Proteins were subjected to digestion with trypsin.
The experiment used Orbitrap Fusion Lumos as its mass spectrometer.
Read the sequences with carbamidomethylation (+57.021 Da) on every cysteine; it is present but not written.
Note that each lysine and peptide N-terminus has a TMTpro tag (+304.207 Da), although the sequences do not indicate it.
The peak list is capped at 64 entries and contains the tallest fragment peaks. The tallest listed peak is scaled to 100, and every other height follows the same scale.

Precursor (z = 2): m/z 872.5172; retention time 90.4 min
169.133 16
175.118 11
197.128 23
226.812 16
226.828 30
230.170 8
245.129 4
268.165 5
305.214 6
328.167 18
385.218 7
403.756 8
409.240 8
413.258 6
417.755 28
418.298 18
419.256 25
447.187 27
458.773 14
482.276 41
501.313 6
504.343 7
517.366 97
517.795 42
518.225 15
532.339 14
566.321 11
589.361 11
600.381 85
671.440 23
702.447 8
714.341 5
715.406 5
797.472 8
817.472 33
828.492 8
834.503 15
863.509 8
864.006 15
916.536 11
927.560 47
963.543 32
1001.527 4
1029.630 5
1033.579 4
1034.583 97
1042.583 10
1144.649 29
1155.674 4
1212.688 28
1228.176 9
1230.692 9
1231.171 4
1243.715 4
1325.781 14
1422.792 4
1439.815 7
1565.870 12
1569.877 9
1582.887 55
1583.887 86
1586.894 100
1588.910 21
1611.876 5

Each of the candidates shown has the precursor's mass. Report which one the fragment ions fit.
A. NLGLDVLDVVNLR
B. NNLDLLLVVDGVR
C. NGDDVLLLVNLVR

A, peptide NLGLDVLDVVNLR.

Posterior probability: 99%
Annotated peaks: 175.118 (y1), 305.214 (cleaved tag), 385.218 (y3-NH3), 419.256 (b1), 501.313 (y4), 504.343 (a2), 532.339 (b2), 589.361 (b3), 600.381 (y5), 702.447 (b4), 715.406 (y6), 817.472 (b5), 828.492 (y7), 863.509 (precursor-H2O^2), 864.006 (precursor-NH3^2), 916.536 (b6), 927.560 (y8), 1029.630 (b7), 1042.583 (y9), 1144.649 (b8), 1155.674 (y10), 1212.688 (y11), 1243.715 (b9), 1325.781 (y12), 1439.815 (b11-NH3)